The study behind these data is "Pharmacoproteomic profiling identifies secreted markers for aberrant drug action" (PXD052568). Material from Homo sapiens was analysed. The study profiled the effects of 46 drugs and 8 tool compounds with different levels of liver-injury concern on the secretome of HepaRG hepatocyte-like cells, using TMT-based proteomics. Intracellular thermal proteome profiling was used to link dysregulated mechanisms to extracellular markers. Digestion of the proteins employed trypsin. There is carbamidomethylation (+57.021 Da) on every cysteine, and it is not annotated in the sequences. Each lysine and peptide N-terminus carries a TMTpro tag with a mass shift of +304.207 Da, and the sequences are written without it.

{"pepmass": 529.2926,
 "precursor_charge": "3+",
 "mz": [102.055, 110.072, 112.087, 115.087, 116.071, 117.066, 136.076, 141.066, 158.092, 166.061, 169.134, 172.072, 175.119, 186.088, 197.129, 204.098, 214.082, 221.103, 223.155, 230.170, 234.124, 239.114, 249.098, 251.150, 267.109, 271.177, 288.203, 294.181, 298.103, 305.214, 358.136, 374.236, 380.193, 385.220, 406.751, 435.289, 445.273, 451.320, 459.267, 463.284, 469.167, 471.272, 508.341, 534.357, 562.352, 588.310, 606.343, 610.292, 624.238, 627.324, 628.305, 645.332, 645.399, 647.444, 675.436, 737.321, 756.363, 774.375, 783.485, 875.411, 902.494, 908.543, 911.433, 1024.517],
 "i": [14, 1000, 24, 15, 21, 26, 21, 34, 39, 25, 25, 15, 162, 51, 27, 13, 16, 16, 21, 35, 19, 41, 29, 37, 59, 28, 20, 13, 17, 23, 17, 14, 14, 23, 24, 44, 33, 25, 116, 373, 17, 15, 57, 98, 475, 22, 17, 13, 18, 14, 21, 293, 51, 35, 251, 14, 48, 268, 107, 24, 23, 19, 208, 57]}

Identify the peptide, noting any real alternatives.
SAVLHEGEGNIR (confidence 99%)

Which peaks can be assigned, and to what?
imm E (102.055), imm H (110.072), imm R-NH3 (112.087), y(1)-NH3 (158.092), internal-GN (172.072), y(1) (175.119), internal-LH-CO (223.155), internal-HE-CO (239.114), internal-HE-H2O (249.098), internal-LH (251.150), internal-HE (267.109), y(2)-NH3 (271.177), y(2) (288.203), whole tag (305.214), internal-GEGN (358.136), internal-LHE (380.193), y(3)-NH3 (385.220), b(5)²⁺ (406.751), a(2) (435.289), b(2)-H2O (445.273), y(4) (459.267), b(2) (463.284), b(6)²⁺ (471.272), a(3) (534.357), b(3) (562.352), y(5) (588.310), y(6)-H2O (627.324), y(6)-NH3 (628.305), y(6) (645.332), a(4) (647.444), b(4) (675.436), y(7)-H2O (756.363), y(7) (774.375), y(8) (911.433), y(9) (1024.517)

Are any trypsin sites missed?
There are none.

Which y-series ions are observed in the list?
y1, y2, y4, y5, y6, y7, y8 and y9.